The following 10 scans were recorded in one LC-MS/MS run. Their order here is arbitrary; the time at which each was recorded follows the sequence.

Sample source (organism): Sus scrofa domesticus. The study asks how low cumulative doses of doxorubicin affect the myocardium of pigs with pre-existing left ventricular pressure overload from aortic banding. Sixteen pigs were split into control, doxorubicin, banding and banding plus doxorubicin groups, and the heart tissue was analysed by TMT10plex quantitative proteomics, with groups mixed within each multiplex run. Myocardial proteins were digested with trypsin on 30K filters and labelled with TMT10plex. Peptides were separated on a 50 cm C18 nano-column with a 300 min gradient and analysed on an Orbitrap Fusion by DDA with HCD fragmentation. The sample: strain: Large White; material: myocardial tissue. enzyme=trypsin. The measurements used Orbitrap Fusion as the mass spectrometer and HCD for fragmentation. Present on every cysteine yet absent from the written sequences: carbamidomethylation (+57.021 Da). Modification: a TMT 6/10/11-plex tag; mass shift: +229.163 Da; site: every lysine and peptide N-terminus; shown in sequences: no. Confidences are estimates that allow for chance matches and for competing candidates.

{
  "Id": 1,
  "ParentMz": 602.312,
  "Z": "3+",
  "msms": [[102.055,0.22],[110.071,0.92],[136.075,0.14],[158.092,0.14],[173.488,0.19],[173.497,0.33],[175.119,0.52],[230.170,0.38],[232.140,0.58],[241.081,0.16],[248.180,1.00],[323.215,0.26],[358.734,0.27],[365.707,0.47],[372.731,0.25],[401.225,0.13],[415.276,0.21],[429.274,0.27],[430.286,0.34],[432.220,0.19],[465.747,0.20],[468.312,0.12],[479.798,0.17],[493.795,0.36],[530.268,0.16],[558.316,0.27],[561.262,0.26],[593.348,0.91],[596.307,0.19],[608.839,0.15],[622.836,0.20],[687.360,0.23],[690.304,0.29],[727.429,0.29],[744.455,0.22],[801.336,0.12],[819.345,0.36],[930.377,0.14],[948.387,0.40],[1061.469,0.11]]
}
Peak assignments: 175.119 = y1, 432.220 = y3, 561.262 = y4, 690.304 = y5, 819.345 = y6, 948.387 = y7, 1061.469 = y8, 744.455 = b5, 372.731 = b5 2+, 429.274 = b6 2+, 493.795 = b7 2+, 558.316 = b8 2+, 622.836 = b9 2+, 687.360 = b10 2+, 158.092 = y1-NH3, 801.336 = y6-H2O, 930.377 = y7-H2O, 468.312 = b2-NH3, 727.429 = b5-NH3, 596.307 = p-H2O 3+, 102.055 = Imm-E, 230.170 = whole tag
Possible sequences:
* RVSTALEEEEQER: secure
Elution time: 28.5 minutes

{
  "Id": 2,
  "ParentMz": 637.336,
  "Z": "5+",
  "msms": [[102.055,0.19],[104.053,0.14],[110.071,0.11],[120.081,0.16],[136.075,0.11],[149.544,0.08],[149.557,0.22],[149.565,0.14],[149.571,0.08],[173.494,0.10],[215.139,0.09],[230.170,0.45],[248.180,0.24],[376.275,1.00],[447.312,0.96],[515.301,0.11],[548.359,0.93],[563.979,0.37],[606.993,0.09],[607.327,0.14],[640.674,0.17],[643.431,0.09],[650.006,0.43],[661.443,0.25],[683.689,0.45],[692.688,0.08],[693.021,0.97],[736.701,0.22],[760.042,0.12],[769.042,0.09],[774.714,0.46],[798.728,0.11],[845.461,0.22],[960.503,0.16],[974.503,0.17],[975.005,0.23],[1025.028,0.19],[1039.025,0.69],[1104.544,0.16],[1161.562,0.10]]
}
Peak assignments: 376.275 = y1, 447.312 = y2, 548.359 = y3, 661.443 = y4, 845.461 = b10 2+, 563.979 = b10 3+, 606.993 = b11 3+, 974.503 = b12 2+, 650.006 = b12 3+, 1039.025 = b13 2+, 693.021 = b13 3+, 1104.544 = b14 2+, 736.701 = b14 3+, 1161.562 = b15 2+, 774.714 = b15 3+, 643.431 = y4-H2O, 215.139 = internal-LT, 102.055 = Imm-E, 104.053 = Imm-M, 230.170 = whole tag, 607.327 = b11 3+ M+1, 975.005 = b12 2+ M+1
Possible sequences:
* VKEMTERLEDEEEMNAELTAK: secure
Elution time: 309.7 minutes

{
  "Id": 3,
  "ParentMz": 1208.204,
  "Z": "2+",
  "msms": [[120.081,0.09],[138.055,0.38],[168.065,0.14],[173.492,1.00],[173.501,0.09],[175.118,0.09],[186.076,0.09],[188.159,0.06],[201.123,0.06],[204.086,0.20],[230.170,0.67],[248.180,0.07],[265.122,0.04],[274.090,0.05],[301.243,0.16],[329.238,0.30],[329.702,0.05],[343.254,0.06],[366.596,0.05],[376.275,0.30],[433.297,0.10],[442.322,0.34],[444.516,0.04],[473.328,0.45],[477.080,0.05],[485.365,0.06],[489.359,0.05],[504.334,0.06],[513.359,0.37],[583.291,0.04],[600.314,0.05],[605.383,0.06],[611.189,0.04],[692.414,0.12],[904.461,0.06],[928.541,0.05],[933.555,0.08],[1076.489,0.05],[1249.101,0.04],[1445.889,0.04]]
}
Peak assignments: 376.275 = y1, 433.297 = y2, 504.334 = y3, 605.383 = y4, 692.414 = y5, 933.555 = y7, 329.238 = b1, 442.322 = b2, 513.359 = b3, 928.541 = b7, 301.243 = a1, 485.365 = a3, 600.314 = internal-PGFNAL, 120.081 = Imm-F, 230.170 = whole tag
Possible sequences:
* VIAPGFNALEQILQSTAGK: secure
Elution time: 301.5 minutes

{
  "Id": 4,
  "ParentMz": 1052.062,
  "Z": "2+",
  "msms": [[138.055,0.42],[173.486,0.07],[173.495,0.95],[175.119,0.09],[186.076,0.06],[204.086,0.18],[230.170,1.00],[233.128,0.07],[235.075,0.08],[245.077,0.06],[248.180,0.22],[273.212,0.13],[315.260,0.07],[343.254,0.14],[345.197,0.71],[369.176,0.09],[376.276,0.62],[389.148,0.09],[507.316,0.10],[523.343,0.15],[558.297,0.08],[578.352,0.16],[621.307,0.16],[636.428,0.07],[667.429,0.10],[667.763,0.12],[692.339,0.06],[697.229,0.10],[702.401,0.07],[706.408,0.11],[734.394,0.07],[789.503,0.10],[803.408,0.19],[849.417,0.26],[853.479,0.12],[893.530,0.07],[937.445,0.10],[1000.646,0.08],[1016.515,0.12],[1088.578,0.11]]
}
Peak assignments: 376.276 = y1, 507.316 = y2, 578.352 = y3, 706.408 = y4, 853.479 = y5, 345.197 = b1, 692.339 = b4, 937.445 = b7, 230.170 = whole tag
Possible sequences:
* DPYSGSTISLFQAMK: secure
Elution time: 195.3 minutes

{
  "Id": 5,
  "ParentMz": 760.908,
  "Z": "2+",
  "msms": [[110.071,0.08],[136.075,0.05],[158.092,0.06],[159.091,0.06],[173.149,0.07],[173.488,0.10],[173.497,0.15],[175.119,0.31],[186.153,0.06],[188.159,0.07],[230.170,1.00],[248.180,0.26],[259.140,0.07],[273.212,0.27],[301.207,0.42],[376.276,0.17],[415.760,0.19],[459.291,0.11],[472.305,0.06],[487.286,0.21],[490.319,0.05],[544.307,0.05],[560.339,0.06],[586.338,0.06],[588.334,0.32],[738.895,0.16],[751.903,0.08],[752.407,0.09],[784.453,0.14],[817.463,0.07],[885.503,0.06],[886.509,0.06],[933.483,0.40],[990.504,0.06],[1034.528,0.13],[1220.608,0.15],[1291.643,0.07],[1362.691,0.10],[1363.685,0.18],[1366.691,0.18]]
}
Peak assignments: 175.119 = y1, 933.483 = y8, 1034.528 = y9, 1220.608 = y10, 301.207 = b1, 487.286 = b2, 588.334 = b3, 784.453 = b5, 885.503 = b6, 158.092 = y1-NH3, 259.140 = y2-NH3, 273.212 = a1, 459.291 = a2, 560.339 = a3, 751.903 = p-H2O 2+, 159.091 = Imm-W, 230.170 = whole tag, 752.407 = p-H2O 2+ M+1, 886.509 = b6 M+1
Possible sequences:
* AWTPVTCTVTR: secure
Elution time: 80.6 minutes

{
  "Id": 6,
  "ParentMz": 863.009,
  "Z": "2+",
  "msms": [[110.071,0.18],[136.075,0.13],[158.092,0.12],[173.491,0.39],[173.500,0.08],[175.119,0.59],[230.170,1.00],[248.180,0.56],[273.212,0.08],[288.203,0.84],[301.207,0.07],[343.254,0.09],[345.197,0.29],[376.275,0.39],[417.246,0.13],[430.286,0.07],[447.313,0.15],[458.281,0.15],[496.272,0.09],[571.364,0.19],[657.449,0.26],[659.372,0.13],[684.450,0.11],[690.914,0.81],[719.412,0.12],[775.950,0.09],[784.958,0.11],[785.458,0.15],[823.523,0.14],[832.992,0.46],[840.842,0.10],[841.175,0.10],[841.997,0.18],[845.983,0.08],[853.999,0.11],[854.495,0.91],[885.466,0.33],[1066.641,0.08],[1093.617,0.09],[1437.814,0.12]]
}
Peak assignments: 175.119 = y1, 288.203 = y2, 417.246 = y3, 659.372 = y5, 885.466 = y7, 690.914 = y11 2+, 345.197 = b1, 458.281 = b2, 571.364 = b3, 684.450 = b4, 1066.641 = b7, 1437.814 = b10, 719.412 = b10 2+, 775.950 = b11 2+, 158.092 = y1-NH3, 823.523 = b5-NH3, 430.286 = a2, 853.999 = p-H2O 2+, 854.495 = p-NH3 2+, 230.170 = whole tag
Possible sequences:
* DILLRPELEELR: secure
Elution time: 133.1 minutes

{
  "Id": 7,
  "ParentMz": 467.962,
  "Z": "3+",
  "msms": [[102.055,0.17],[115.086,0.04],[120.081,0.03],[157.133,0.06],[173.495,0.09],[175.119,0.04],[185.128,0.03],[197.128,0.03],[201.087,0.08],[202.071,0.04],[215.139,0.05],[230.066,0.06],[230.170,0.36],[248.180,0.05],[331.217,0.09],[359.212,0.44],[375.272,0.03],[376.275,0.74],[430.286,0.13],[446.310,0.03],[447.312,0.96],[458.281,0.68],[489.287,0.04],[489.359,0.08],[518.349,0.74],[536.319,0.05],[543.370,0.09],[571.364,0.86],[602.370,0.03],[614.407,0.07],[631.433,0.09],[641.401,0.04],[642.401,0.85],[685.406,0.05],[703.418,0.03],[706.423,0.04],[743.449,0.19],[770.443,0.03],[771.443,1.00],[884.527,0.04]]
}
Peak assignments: 376.275 = y1, 447.312 = y2, 518.349 = y3, 631.433 = y4, 359.212 = b1, 458.281 = b2, 571.364 = b3, 642.401 = b4, 771.443 = b5, 884.527 = b6, 614.407 = y4-NH3, 743.449 = y5-NH3, 331.217 = a1, 430.286 = a2, 543.370 = a3, 157.133 = internal-LA-CO, 185.128 = internal-LA, 201.087 = internal-AE, 102.055 = Imm-E, 230.170 = whole tag
Possible sequences:
* EVLAELAAK: secure
Elution time: 131.2 minutes

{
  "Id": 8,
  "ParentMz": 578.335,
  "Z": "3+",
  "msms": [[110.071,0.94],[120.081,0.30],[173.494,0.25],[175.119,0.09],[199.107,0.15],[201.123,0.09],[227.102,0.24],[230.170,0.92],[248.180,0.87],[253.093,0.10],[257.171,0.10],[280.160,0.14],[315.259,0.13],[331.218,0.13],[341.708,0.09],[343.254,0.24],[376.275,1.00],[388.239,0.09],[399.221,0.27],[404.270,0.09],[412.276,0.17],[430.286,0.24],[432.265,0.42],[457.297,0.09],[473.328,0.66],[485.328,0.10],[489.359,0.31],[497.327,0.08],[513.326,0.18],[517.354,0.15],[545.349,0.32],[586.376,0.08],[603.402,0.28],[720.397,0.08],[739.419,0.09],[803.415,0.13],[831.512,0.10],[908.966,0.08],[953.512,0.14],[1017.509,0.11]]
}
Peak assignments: 376.275 = y1, 489.359 = y2, 603.402 = y3, 831.512 = y5, 343.254 = b1, 430.286 = b2, 803.415 = b5, 1017.509 = b7, 586.376 = y3-NH3, 412.276 = b2-H2O, 513.326 = b3-CH4SO, 739.419 = b5-CH4SO, 953.512 = b7-CH4SO, 315.259 = a1, 230.170 = whole tag
Possible sequences:
* ISM[Oxidation]PEVDLNLK: secure
Elution time: 135.6 minutes

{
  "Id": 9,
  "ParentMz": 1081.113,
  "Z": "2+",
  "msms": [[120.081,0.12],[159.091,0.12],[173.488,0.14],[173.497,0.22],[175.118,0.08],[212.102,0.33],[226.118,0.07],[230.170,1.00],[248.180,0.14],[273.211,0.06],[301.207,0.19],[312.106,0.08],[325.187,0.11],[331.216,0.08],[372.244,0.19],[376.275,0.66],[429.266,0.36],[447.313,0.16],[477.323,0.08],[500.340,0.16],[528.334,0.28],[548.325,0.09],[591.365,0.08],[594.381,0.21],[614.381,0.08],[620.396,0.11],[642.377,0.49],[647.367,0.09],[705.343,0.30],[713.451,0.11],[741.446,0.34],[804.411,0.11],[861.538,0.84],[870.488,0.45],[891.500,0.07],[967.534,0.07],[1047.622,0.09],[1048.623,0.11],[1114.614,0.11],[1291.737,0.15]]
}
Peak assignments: 376.275 = y1, 447.313 = y2, 594.381 = y3, 861.538 = y6, 1047.622 = y7, 1291.737 = y9, 301.207 = b1, 372.244 = b2, 429.266 = b3, 528.334 = b4, 642.377 = b5, 741.446 = b6, 870.488 = b7, 967.534 = b8, 1114.614 = b9, 273.211 = a1, 500.340 = a4, 614.381 = a5, 713.451 = a6, 120.081 = Imm-F, 159.091 = Imm-W, 230.170 = whole tag, 1048.623 = y7 M+1
Possible sequences:
* AAGVNVEPFWPGLFAK: secure
Elution time: 247.7 minutes

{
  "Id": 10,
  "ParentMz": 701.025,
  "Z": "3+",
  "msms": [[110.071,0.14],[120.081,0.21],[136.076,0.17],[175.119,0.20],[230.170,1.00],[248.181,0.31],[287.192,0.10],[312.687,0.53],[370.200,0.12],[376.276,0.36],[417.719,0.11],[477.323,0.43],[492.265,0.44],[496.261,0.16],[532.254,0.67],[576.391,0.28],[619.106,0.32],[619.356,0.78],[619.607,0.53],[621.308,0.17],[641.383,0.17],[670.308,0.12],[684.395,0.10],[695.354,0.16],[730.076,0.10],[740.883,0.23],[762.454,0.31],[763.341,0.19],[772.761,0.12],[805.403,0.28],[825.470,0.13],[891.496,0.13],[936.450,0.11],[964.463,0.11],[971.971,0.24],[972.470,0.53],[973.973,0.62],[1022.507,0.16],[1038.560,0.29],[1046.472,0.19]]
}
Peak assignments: 376.276 = y1, 477.323 = y2, 576.391 = y3, 762.454 = y5, 891.496 = y6, 1038.560 = y7, 740.883 = y11 2+, 805.403 = y12 2+, 492.265 = b2, 621.308 = b3, 417.719 = b5 2+, 532.254 = b7 2+, 670.308 = b9 2+, 763.341 = b11 2+, 1046.472 = b7-NH3, 695.354 = p-NH3 3+, 120.081 = Imm-F, 230.170 = whole tag
Possible sequences:
* FDEGRNDFEGEVTK: secure
Elution time: 78.4 minutes